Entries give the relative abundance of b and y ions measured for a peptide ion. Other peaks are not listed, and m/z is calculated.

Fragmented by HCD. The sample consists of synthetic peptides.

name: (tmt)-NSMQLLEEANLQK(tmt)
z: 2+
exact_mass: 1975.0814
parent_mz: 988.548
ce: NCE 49
mz_array: [344.21, 376.28, 431.25, 466.27, 504.33, 562.29, 617.42, 690.34, 731.46, 803.43, 916.51, 1045.55, 1174.60]
intensity_array: [830, 350, 1000, 20, 140, 670, 70, 860, 20, 280, 90, 60, 20]
label: ["b1", "y1", "b2", "y6++", "y2", "b3", "y3", "b4", "y4", "b5", "b6", "b7", "b8"]

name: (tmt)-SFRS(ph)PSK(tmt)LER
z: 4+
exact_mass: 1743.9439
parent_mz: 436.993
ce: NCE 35
mz_array: [175.12, 304.16, 310.69, 317.20, 320.20, 394.19, 431.27, 443.58, 464.27, 479.80, 524.28]
intensity_array: [240, 10, 280, 50, 40, 300, 100, 10, 70, 1000, 30]
label: ["y1", "y2", "b3++", "b1", "y6+++", "b4++", "y5++", "b7+++", "b2", "y6++", "b9+++"]

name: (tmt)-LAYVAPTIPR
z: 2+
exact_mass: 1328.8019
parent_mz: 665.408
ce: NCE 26
mz_array: [175.12, 272.17, 343.25, 414.29, 577.35, 583.36, 654.39, 676.42, 747.46, 753.46, 916.53, 945.56, 987.56, 1058.64]
intensity_array: [200, 330, 920, 540, 430, 340, 430, 420, 690, 360, 520, 250, 1000, 370]
label: ["y1", "y2", "b1", "b2", "b3", "y5", "y6", "b4", "b5", "y7", "y8", "b7", "y9", "b8"]

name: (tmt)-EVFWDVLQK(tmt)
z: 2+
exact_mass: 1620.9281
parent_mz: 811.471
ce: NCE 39
mz_array: [359.21, 376.28, 458.28, 504.33, 605.35, 617.42, 716.49, 791.43, 831.51, 906.46, 1005.52, 1017.59, 1118.61, 1164.66, 1246.67, 1263.73]
intensity_array: [850, 520, 640, 500, 540, 460, 440, 120, 320, 1000, 350, 190, 200, 270, 110, 150]
label: ["b1", "y1", "b2", "y2", "b3", "y3", "y4", "b4", "y5", "b5", "b6", "y6", "b7", "y7", "b8", "y8"]

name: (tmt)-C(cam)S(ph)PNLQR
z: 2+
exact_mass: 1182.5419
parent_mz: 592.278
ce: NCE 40
mz_array: [175.12, 303.18, 390.20, 416.26, 530.30, 557.20, 627.36, 768.29, 881.38, 1009.44]
intensity_array: [680, 120, 290, 90, 30, 90, 1000, 110, 30, 30]
label: ["y1", "y2", "b1", "y3", "y4", "b2", "y5", "b4", "b5", "b6"]

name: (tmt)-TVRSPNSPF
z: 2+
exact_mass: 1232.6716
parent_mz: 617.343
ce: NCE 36
mz_array: [166.09, 263.14, 331.22, 337.21, 350.17, 385.74, 430.29, 442.76, 486.28, 534.80, 561.27, 586.39, 648.30, 673.42, 770.47, 804.40, 884.52, 903.47, 971.55]
intensity_array: [30, 1000, 90, 80, 150, 20, 90, 210, 280, 150, 90, 100, 50, 50, 20, 70, 150, 140, 160]
label: ["y1", "y2", "b1", "b4++", "y3", "b5++", "b2", "b6++", "b7++", "b8++", "y5", "b3", "y6", "b4", "b5", "y7", "b6", "y8", "b7"]

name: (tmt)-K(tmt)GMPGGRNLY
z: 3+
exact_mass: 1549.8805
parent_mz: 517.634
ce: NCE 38
mz_array: [182.08, 294.22, 295.17, 322.73, 388.25, 388.71, 436.78, 465.29, 493.80, 565.31, 571.85, 587.43, 628.87, 644.45, 679.35, 775.49, 776.40, 907.45, 964.47]
intensity_array: [340, 190, 60, 440, 1000, 80, 20, 220, 300, 30, 50, 30, 20, 50, 130, 80, 640, 40, 170]
label: ["y1", "b1++", "y2", "b2++", "b3++", "y7++", "b4++", "b5++", "b6++", "y4", "b7++", "b1", "b8++", "b2", "y6", "b3", "y7", "y8", "y9"]

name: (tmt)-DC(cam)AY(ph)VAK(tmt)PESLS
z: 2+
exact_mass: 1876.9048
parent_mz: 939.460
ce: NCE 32
mz_array: [345.20, 505.23, 532.26, 576.26, 673.83, 722.36, 786.88, 819.29, 830.40, 886.94, 889.52, 918.36, 960.56, 989.40, 1059.62, 1302.65, 1346.66, 1373.69, 1533.72]
intensity_array: [320, 100, 160, 80, 1000, 20, 200, 90, 70, 120, 90, 100, 110, 100, 50, 30, 60, 20, 30]
label: ["b1", "b2", "y5", "b3", "b7++", "b8++", "b9++", "b4", "b10++", "b11++", "y6", "b5", "y7", "b6", "y8", "y9", "b7", "y10", "y11"]

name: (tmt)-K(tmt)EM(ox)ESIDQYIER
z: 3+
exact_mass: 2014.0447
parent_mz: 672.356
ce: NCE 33
mz_array: [175.12, 294.22, 304.16, 358.74, 417.25, 432.26, 496.78, 540.29, 580.31, 587.43, 596.84, 654.35, 708.37, 718.38, 799.91, 823.39, 856.45, 920.97, 936.48, 1023.51, 1152.55]
intensity_array: [1000, 125, 75, 550, 75, 50, 75, 200, 100, 50, 100, 775, 1000, 475, 200, 200, 75, 75, 100, 150, 75]
label: ["y1", "b1++", "y2", "b2++", "y3", "b3++", "b4++", "b5++", "y4", "b1", "b6++", "b7++", "y5", "b8++", "b9++", "y6", "b10++", "b11++", "y7", "y8", "y9"]

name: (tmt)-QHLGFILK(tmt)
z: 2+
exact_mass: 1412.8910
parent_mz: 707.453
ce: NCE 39
mz_array: [333.20, 358.23, 376.28, 406.73, 489.36, 495.29, 528.84, 602.44, 608.37, 665.39, 749.51, 806.53, 812.46, 919.62, 925.55, 1038.63, 1056.68]
intensity_array: [50, 1000, 740, 50, 510, 860, 80, 270, 380, 210, 150, 690, 270, 300, 160, 90, 230]
label: ["b4++", "b1", "y1", "b5++", "y2", "b2", "y7++", "y3", "b3", "b4", "y4", "y5", "b5", "y6", "b6", "b7", "y7"]

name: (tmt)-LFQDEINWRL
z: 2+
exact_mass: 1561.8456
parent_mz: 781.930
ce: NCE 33
mz_array: [132.10, 288.20, 343.25, 474.28, 490.32, 588.33, 618.38, 701.41, 716.38, 733.41, 830.45, 862.45, 945.48, 975.53, 1073.54, 1089.58, 1220.61, 1275.66]
intensity_array: [30, 70, 850, 110, 340, 140, 190, 300, 330, 1000, 930, 620, 130, 320, 190, 370, 460, 60]
label: ["y1", "y2", "b1", "y3", "b2", "y4", "b3", "y5", "b9++", "b4", "y6", "b5", "y7", "b6", "y8", "b7", "y9", "b8"]

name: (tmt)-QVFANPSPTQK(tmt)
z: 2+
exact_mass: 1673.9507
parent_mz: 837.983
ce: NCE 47
mz_array: [358.23, 376.28, 457.30, 504.33, 604.37, 605.38, 675.40, 702.43, 789.45, 886.52]
intensity_array: [1000, 180, 380, 70, 200, 60, 70, 110, 80, 30]
label: ["b1", "y1", "b2", "y2", "b3", "y3", "b4", "y4", "b5", "y6"]